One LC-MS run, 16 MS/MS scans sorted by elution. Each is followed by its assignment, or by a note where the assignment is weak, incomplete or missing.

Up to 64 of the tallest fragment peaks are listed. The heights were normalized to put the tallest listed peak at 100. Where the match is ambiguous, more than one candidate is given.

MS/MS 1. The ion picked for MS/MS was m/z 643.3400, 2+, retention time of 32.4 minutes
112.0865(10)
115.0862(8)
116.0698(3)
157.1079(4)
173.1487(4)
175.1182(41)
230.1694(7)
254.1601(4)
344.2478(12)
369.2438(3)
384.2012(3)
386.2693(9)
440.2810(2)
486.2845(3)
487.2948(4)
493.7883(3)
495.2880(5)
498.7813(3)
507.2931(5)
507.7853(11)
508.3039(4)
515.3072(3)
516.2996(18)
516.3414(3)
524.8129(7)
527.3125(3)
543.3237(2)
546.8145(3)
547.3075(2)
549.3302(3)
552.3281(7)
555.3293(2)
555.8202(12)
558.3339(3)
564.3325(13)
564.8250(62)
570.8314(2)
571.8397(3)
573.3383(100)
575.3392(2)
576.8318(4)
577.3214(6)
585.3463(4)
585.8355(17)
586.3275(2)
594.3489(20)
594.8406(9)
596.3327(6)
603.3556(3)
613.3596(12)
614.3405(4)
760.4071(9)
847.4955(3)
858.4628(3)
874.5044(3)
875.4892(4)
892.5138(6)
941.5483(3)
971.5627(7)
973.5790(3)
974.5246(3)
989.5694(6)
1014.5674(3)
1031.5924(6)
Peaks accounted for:
mz,ion
112.0865,imm R-NH3
157.1079,y1-H2O
175.1182,y1
230.1694,intact tag
386.2693,b1
440.2810,b2-NH3
507.2931,b7-H3PO4 2+
516.3414,a3
527.3125,b3-NH3
575.3392,y4
594.3489,p-H3PO4 2+
613.3596,b4-H3PO4
Ranked matches:
* [TMT6plex]-RASS[Phospho]PFRR (fair)
* [TMT6plex]-RAS[Phospho]SPFRR (speculative)
The peaks do not settle the modification site.

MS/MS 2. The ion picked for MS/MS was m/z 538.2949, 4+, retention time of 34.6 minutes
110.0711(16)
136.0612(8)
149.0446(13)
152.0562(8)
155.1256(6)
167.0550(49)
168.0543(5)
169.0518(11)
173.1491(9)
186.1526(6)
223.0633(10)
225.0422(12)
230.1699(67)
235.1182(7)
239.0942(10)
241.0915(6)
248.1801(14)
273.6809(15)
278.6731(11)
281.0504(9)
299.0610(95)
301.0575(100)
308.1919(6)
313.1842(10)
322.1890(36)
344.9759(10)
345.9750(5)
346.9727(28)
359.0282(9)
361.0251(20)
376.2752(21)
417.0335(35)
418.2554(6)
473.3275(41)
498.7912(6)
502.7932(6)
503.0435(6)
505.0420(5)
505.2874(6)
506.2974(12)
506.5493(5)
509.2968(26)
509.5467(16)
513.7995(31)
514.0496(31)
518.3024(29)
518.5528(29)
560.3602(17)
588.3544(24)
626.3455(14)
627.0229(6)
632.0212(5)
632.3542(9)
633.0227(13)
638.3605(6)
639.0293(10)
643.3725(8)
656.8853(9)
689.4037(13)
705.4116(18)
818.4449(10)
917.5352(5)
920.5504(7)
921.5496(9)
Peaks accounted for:
mz,ion
110.0711,imm H
230.1699,intact tag
278.6731,b3-H2O 2+
322.1890,b4-H3PO4 2+
376.2752,y1
473.3275,y2
513.7995,p-H3PO4 4+
514.0496,p-H3PO4 4+ isotope
560.3602,y3
588.3544,y6 2+
643.3725,b4-H3PO4
656.8853,y7 2+
689.4037,y4
705.4116,y8 2+
818.4449,y5
Ranked matches:
* [TMT6plex]-RTSS[Phospho]PHK[TMT6plex]EESPK[TMT6plex] (tentative)
* [TMT6plex]-RTS[Phospho]SPHK[TMT6plex]EESPK[TMT6plex] (speculative)
* [TMT6plex]-RT[Phospho]SSPHK[TMT6plex]EESPK[TMT6plex] (speculative)
The peaks do not settle the modification site.

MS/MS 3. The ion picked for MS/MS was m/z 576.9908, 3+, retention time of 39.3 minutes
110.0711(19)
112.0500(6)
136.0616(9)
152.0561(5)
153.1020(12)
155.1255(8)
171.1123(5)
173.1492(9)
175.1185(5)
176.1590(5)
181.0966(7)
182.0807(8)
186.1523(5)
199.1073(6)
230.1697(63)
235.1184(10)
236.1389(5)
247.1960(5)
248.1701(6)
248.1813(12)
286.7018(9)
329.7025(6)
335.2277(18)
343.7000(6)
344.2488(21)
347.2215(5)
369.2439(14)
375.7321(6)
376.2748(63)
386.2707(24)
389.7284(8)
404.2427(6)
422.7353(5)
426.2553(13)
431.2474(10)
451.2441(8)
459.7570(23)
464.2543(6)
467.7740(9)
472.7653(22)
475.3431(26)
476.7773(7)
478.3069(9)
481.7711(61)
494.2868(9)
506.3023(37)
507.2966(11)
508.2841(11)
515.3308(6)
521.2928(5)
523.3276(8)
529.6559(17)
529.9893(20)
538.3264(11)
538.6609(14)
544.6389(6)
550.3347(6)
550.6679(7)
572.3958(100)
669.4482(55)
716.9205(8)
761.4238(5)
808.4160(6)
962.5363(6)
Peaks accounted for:
mz,ion
110.0711,imm H
171.1123,int. PT-CO
181.0966,int. PT-H2O
199.1073,int. PT
230.1697,intact tag
235.1184,int. HP
286.7018,y3 2+
335.2277,y4 2+
376.2748,y1
386.2707,b1
389.7284,b5 2+
431.2474,b6-H2O 2+
475.3431,y2
481.7711,b7-H3PO4 2+
506.3023,b2-NH3
523.3276,b2
572.3958,y3
669.4482,y4
761.4238,b5-NH3
962.5363,b7-H3PO4
Ranked matches:
* [TMT6plex]-RHPTGTT[Phospho]PPVK[TMT6plex] (tentative)
* [TMT6plex]-RHPTGT[Phospho]TPPVK[TMT6plex] (tentative)
The peaks do not settle the modification site.

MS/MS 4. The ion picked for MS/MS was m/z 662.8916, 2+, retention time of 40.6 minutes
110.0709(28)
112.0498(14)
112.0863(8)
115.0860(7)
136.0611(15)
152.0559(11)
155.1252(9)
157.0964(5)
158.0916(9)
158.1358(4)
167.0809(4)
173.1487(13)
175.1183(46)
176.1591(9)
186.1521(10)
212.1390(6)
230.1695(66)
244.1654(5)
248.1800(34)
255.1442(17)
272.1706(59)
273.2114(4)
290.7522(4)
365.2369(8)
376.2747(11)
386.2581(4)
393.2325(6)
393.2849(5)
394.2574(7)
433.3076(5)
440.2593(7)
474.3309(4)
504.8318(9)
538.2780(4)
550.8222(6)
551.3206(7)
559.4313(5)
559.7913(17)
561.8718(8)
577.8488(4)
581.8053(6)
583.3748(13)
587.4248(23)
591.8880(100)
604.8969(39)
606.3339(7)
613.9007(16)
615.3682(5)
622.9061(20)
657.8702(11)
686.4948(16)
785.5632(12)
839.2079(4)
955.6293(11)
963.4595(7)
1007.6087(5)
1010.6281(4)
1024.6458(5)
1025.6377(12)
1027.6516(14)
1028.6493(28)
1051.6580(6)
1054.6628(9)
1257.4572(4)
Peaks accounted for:
mz,ion
112.0863,imm R-NH3
158.0916,y1-NH3
175.1183,y1
230.1695,intact tag
255.1442,y2-NH3
272.1706,y2
559.4313,a1
587.4248,b1
613.9007,p-H3PO4 2+
686.4948,b2
785.5632,b3
955.6293,b5-H3PO4
Ranked matches:
* [TMT6plex]-K[TMT6plex]VVTS[Phospho]PR (good)
Bond coverage: 5 of 6

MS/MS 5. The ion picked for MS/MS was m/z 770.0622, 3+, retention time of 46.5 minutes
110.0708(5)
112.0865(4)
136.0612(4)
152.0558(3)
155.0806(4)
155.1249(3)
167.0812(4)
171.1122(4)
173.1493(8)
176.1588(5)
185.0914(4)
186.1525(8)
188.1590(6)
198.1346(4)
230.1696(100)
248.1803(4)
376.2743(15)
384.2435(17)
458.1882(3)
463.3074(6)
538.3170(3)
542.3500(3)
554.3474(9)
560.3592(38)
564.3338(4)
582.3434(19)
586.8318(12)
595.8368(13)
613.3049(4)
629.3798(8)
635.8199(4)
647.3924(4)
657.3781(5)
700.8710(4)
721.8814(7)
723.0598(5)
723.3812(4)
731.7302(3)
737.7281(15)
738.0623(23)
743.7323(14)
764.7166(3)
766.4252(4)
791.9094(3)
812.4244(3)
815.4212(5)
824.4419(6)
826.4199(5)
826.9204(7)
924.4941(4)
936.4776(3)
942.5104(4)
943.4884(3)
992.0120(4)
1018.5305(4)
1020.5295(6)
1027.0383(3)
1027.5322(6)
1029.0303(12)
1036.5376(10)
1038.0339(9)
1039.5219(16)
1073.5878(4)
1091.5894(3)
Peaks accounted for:
mz,ion
112.0865,imm R-NH3
230.1696,intact tag
376.2743,y1
384.2435,b2
463.3074,y2
542.3500,y3-H2O
554.3474,a4
560.3592,y3
564.3338,b4-H2O
582.3434,b4
586.8318,y10-H3PO4 2+
629.3798,y4-H3PO4
635.8199,y10 2+
766.4252,b6
924.4941,b8
1020.5295,b9-H2O
1073.5878,y9-H3PO4
Ranked matches:
* [TMT6plex]-PGPTPSGTNVGSSGRS[Phospho]PSK[TMT6plex] (tentative)
* [TMT6plex]-PGPTPSGTNVGSS[Phospho]GRSPSK[TMT6plex] (speculative)
* [TMT6plex]-PGPTPSGTNVGS[Phospho]SGRSPSK[TMT6plex] (speculative)
The peaks do not settle the modification site.

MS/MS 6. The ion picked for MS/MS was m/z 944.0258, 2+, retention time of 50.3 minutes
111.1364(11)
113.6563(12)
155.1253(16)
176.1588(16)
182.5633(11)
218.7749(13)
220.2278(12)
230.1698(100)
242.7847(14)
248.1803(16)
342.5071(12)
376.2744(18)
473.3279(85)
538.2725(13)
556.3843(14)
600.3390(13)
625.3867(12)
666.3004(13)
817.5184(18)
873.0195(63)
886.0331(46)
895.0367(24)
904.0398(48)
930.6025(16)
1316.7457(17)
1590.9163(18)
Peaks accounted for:
mz,ion
230.1698,intact tag
376.2744,y1
473.3279,y2
817.5184,b3
895.0367,p-H3PO4 2+
930.6025,b4
1316.7457,b8-H3PO4
Ranked matches:
* [TMT6plex]-ETK[TMT6plex]LESTS[Phospho]PK[TMT6plex] (fair)
* [TMT6plex]-ETK[TMT6plex]LES[Phospho]TSPK[TMT6plex] (speculative)
The peaks do not settle the modification site.

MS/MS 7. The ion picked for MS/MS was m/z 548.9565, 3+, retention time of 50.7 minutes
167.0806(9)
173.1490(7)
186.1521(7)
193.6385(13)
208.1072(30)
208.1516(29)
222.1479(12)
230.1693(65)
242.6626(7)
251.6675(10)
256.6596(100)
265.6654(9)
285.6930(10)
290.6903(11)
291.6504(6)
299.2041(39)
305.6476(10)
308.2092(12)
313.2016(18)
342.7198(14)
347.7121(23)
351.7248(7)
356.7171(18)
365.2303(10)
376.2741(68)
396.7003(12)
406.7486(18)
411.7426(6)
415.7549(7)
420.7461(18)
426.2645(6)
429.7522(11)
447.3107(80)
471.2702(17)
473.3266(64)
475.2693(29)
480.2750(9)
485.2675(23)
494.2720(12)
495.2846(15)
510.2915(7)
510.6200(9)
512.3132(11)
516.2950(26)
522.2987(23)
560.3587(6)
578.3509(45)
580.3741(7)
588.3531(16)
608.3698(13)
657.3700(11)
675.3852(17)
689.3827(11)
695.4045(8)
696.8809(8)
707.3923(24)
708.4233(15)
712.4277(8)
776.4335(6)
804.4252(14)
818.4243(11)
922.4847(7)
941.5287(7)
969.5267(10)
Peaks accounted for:
mz,ion
193.6385,b1 2+
222.1479,b2 2+
230.1693,intact tag
256.6596,b3-H3PO4 2+
305.6476,b3 2+
313.2016,b4-H3PO4 2+
356.7171,b5-H3PO4 2+
376.2741,y1
396.7003,b5-H2O 2+
420.7461,b6-H3PO4 2+
426.2645,b2-NH3
447.3107,y2
485.2675,b7-H3PO4 2+
512.3132,b3-H3PO4
516.2950,p-H3PO4 3+
578.3509,y3
689.3827,y4-H2O
707.3923,y4
712.4277,b5-H3PO4
818.4243,y5-NH3
922.4847,y6
969.5267,b7-H3PO4
Ranked matches:
* [TMT6plex]-RGS[Phospho]LSQEMAK[TMT6plex] (firm)
Bond coverage: 8 of 9

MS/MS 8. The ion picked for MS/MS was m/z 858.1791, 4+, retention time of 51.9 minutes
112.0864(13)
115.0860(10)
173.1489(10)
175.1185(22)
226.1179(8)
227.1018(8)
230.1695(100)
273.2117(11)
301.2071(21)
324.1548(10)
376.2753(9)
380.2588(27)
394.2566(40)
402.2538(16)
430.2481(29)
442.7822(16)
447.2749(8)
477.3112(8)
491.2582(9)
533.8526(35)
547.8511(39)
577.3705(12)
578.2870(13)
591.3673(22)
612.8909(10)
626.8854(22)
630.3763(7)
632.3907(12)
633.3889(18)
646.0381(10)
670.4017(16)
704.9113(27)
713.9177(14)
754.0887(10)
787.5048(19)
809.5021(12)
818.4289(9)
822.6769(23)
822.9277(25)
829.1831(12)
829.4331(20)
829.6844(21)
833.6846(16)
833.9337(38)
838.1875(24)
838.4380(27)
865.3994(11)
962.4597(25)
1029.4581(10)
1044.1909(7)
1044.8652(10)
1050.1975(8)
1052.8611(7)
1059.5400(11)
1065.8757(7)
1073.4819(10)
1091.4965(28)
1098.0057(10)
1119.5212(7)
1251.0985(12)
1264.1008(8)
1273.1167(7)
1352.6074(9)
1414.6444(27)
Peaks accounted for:
mz,ion
112.0864,imm R-NH3
175.1185,y1
226.1179,int. PQ
227.1018,int. PE
230.1695,intact tag
273.2117,a1
301.2071,b1
324.1548,int. PPE
394.2566,b3 2+
402.2538,a2
430.2481,b2
442.7822,b4 2+
491.2582,y5
547.8511,b6 2+
578.2870,y6
591.3673,b7 2+
626.8854,b8 2+
670.4017,b9 2+
704.9113,b10-H3PO4 2+
787.5048,b3
833.6846,p-H3PO4 4+
833.9337,p-H3PO4 4+ isotope
865.3994,y9
962.4597,y18 2+
1073.4819,y11-H2O
1091.4965,y11
1119.5212,y22-H3PO4 2+
1273.1167,y25-H3PO4 2+
1414.6444,y14
Ranked matches:
* [TMT6plex]-AEK[TMT6plex]PPLSASS[Phospho]PQQRPPEPETGESAGTSR (good)
Bond coverage: 15 of 27

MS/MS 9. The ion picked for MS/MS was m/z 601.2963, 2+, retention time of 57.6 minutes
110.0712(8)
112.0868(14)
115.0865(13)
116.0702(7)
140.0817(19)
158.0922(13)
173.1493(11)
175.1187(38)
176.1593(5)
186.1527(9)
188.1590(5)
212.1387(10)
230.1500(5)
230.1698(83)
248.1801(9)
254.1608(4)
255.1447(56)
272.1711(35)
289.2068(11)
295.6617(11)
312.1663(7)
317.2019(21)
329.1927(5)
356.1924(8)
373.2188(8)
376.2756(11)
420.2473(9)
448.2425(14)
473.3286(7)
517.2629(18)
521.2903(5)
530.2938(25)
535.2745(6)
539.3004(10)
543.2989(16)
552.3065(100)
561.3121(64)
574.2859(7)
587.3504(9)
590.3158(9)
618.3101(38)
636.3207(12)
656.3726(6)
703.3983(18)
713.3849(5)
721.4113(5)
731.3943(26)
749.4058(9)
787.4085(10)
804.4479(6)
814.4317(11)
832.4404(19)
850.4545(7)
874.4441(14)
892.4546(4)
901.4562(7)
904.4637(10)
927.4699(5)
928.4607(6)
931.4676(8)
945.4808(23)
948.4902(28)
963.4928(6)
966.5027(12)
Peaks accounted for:
mz,ion
112.0868,imm R-NH3
158.0922,y1-NH3
175.1187,y1
230.1698,intact tag
254.1608,y2-H2O
255.1447,y2-NH3
272.1711,y2
289.2068,a1
317.2019,b1
420.2473,a2
448.2425,b2
517.2629,b3-H2O
535.2745,b3
552.3065,p-H3PO4 2+
618.3101,b4-H2O
636.3207,b4
656.3726,y6-H3PO4
721.4113,a5
731.3943,b5-H2O
749.4058,b5
787.4085,y7-H3PO4
832.4404,b6-H3PO4
Ranked matches:
* [TMT6plex]-SMSTLT[Phospho]PR (tentative)
* [TMT6plex]-SMS[Phospho]TLTPR (speculative)
* [TMT6plex]-SMST[Phospho]LTPR (speculative)
The peaks do not settle the modification site.

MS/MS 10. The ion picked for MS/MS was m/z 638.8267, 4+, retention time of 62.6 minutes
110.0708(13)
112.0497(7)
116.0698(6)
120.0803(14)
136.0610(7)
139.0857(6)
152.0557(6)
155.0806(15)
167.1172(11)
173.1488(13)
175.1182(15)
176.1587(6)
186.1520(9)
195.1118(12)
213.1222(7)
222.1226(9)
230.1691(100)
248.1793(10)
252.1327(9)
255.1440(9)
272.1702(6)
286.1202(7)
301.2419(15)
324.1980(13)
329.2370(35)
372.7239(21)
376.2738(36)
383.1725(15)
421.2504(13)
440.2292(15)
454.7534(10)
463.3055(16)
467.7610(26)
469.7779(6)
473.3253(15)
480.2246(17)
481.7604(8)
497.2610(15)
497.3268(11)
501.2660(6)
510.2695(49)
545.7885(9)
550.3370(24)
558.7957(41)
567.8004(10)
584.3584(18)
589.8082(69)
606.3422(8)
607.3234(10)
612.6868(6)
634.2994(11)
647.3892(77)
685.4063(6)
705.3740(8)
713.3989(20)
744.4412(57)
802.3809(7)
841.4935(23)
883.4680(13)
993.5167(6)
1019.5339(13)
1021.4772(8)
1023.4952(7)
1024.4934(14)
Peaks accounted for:
mz,ion
230.1691,intact tag
252.1327,int. PGP
286.1202,int. PMG
301.2419,a1
324.1980,y4 2+
329.2370,b1
372.7239,y5 2+
376.2738,y1
383.1725,int. PPMG
421.2504,y6 2+
463.3055,y2
469.7779,y7 2+
480.2246,int. PPPMG
497.3268,b3
550.3370,y3
584.3584,b4
647.3892,y4
685.4063,a5
713.3989,b5
744.4412,y5
841.4935,y6
883.4680,b7-H3PO4
Ranked matches:
* [TMT6plex]-VPASETS[Phospho]PGPPPMGPPPPSSK[TMT6plex] (fair)
* [TMT6plex]-VPASET[Phospho]SPGPPPMGPPPPSSK[TMT6plex] (speculative)
The peaks do not settle the modification site.

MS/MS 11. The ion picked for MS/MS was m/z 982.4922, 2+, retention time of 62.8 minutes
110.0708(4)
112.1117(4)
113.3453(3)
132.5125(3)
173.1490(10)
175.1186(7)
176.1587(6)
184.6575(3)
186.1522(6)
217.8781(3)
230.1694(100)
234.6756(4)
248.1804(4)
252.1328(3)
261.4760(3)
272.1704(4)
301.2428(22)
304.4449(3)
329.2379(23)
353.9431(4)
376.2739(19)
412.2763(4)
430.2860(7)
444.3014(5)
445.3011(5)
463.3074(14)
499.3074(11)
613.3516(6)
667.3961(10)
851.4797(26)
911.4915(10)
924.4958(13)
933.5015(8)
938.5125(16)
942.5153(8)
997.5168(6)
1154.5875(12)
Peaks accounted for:
mz,ion
230.1694,intact tag
301.2428,a1
329.2379,b1
376.2739,y1
412.2763,b2-H2O
430.2860,b2
445.3011,y2-H2O
463.3074,y2
499.3074,b3-H3PO4
613.3516,b5-H3PO4
667.3961,y4
851.4797,y6
933.5015,p-H3PO4 2+
938.5125,y7
1154.5875,y9
Ranked matches:
* [TMT6plex]-VTS[Phospho]GGVSESPSGFSK[TMT6plex] (good)
Bond coverage: 8 of 14

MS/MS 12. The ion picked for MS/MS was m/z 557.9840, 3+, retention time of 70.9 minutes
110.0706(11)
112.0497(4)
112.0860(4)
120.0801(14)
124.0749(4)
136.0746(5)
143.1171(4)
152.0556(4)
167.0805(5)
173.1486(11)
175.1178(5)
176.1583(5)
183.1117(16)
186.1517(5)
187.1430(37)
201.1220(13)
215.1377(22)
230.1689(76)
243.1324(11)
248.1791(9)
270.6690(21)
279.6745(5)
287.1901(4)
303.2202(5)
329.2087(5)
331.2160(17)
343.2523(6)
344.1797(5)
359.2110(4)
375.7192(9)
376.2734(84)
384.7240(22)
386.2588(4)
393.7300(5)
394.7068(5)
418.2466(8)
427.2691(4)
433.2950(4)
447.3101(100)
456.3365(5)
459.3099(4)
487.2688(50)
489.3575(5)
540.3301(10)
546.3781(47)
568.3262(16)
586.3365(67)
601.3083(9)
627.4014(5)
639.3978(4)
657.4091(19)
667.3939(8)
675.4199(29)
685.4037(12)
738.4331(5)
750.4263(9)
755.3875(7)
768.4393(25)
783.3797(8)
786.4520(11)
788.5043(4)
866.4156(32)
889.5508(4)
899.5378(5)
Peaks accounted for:
mz,ion
183.1117,int. VT-H2O
187.1430,int. TL-CO
201.1220,int. VT
215.1377,int. TL
230.1689,intact tag
243.1324,int. LE
303.2202,a1
329.2087,y4-H2O 2+
331.2160,b1
344.1797,int. TLE
376.2734,y1
418.2466,b2
447.3101,y2
487.2688,b3-H3PO4
546.3781,y3
586.3365,b4-H3PO4
657.4091,y4-H2O
675.4199,y4
685.4037,b5-H3PO4
755.3875,a5
783.3797,b5
786.4520,b6-H3PO4
788.5043,y5
866.4156,b6-H2O
889.5508,y6
899.5378,b7-H3PO4
Ranked matches:
* [TMT6plex]-TSS[Phospho]VVTLEVAK[TMT6plex] (good)
Bond coverage: 8 of 10

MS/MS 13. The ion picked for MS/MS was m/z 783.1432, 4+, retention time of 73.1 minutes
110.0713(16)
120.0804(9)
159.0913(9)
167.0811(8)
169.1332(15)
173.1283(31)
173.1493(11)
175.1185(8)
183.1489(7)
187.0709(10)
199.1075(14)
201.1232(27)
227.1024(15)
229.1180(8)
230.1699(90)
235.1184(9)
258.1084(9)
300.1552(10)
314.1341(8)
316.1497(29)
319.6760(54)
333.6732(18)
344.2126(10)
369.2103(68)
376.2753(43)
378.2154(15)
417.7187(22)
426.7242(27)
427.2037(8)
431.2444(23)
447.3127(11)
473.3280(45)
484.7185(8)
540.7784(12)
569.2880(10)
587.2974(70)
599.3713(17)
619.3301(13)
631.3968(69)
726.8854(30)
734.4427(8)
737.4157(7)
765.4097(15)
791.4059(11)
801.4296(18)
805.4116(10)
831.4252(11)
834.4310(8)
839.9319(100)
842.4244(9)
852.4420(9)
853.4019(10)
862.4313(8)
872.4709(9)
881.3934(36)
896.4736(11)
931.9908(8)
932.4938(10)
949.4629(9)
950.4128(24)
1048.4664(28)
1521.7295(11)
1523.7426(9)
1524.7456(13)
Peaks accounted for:
mz,ion
230.1699,intact tag
258.1084,int. DAA
300.1552,int. LDA
314.1341,int. PES
316.1497,int. SLD
344.2126,b1
376.2753,y1
431.2444,b2
447.3127,y2
587.2974,b4-H3PO4
631.3968,y4
726.8854,y11 2+
791.4059,y12 2+
831.4252,y13-NH3 2+
839.9319,y13 2+
853.4019,a6
881.3934,b6
896.4736,y14 2+
931.9908,y15 2+
932.4938,y15 2+ isotope
950.4128,b7-H2O
Ranked matches:
* [TMT6plex]-NSSS[Phospho]PVSLDAALPESSNVYRDPSAK[TMT6plex] (fair)
* [TMT6plex]-NSS[Phospho]SPVSLDAALPESSNVYRDPSAK[TMT6plex] (speculative)
The peaks do not settle the modification site.

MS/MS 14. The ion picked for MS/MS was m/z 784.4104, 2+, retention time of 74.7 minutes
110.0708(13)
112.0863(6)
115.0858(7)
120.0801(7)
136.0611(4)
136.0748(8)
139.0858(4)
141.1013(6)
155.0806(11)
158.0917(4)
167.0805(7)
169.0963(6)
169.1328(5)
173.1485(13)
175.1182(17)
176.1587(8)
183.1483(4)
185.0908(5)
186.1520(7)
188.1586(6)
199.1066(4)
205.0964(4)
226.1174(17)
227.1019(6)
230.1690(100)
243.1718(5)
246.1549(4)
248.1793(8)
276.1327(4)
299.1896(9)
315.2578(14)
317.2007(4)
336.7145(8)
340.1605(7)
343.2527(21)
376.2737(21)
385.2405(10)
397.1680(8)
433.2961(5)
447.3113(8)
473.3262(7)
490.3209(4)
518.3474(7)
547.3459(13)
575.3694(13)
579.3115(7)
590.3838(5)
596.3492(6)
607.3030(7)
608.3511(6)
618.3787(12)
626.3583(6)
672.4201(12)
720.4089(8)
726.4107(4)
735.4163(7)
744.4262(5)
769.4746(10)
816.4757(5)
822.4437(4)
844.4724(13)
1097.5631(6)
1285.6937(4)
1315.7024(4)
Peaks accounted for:
mz,ion
112.0863,imm R-NH3
120.0801,imm F
158.0917,y1-NH3
175.1182,y1
226.1174,int. GAP
230.1690,intact tag
246.1549,y2
276.1327,int. FGA
315.2578,a1
343.2527,b1
490.3209,b2
547.3459,b3
590.3838,a4
618.3787,b4
626.3583,y6-H3PO4
735.4163,p-H3PO4 2+
816.4757,a6
844.4724,b6
Ranked matches:
* [TMT6plex]-LFGAPEPS[Phospho]TIAR (tentative)
* [TMT6plex]-LFGAPEPST[Phospho]IAR (speculative)
The peaks do not settle the modification site.

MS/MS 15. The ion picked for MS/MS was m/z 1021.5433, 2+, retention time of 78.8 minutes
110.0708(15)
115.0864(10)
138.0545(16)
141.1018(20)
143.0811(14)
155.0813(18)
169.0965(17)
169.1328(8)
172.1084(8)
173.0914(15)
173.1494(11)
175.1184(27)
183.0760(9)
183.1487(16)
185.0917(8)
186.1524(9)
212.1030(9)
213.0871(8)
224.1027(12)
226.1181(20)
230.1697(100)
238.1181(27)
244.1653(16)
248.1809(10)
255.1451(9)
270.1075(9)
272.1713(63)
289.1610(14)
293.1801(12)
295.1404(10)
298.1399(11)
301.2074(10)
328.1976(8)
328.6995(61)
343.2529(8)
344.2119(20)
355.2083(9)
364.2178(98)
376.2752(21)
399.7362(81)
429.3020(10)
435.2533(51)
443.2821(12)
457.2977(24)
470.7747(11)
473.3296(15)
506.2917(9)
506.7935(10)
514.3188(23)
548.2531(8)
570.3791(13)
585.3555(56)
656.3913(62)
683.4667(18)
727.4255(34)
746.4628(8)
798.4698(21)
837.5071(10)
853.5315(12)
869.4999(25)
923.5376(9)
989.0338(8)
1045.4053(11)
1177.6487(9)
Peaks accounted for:
mz,ion
230.1697,intact tag
344.2119,b1
376.2752,y1
429.3020,a2
457.2977,b2
570.3791,b3
683.4667,b4
746.4628,y4
853.5315,b6-H3PO4
Ranked matches:
* [TMT6plex]-NLLLS[Phospho]TSEEQIEK[TMT6plex] (tentative)
* [TMT6plex]-NLLLST[Phospho]SEEQIEK[TMT6plex] (speculative)
* [TMT6plex]-NLLLSTS[Phospho]EEQIEK[TMT6plex] (speculative)
The peaks do not settle the modification site.

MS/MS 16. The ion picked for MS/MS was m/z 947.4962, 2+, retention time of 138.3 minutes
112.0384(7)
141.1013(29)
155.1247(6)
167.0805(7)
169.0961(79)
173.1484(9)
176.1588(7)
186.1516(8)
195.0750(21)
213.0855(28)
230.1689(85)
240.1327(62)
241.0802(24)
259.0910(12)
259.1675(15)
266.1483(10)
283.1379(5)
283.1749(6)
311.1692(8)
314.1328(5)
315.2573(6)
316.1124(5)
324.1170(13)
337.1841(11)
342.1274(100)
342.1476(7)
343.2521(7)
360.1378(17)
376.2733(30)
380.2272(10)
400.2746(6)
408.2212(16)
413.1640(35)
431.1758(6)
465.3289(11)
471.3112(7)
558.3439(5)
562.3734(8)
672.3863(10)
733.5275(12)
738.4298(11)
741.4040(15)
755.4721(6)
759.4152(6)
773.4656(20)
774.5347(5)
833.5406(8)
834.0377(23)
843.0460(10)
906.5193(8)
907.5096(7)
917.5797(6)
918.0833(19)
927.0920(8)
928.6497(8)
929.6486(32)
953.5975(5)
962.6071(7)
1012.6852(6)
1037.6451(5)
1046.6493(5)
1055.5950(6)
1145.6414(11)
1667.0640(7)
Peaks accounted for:
mz,ion
230.1689,intact tag
315.2573,a1
343.2521,b1
376.2733,y1
400.2746,b2
471.3112,b3
558.3439,b4
562.3734,y3
672.3863,b5
741.4040,b6-H3PO4
773.4656,y5
1055.5950,y8
Ranked matches:
* [TMT6plex]-LGASNS[Phospho]PGQPNSVK[TMT6plex] (good)
Bond coverage: 9 of 13

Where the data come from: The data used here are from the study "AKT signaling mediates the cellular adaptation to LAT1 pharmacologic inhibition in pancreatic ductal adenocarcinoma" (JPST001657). The sample was sourced from Homo sapiens. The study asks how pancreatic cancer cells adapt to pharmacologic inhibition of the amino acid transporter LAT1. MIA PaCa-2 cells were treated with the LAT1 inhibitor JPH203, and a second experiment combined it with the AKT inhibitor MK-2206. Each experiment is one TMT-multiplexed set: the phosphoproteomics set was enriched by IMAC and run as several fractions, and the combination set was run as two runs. Protein cleavage by trypsin. Analysis was carried out on Q Exactive.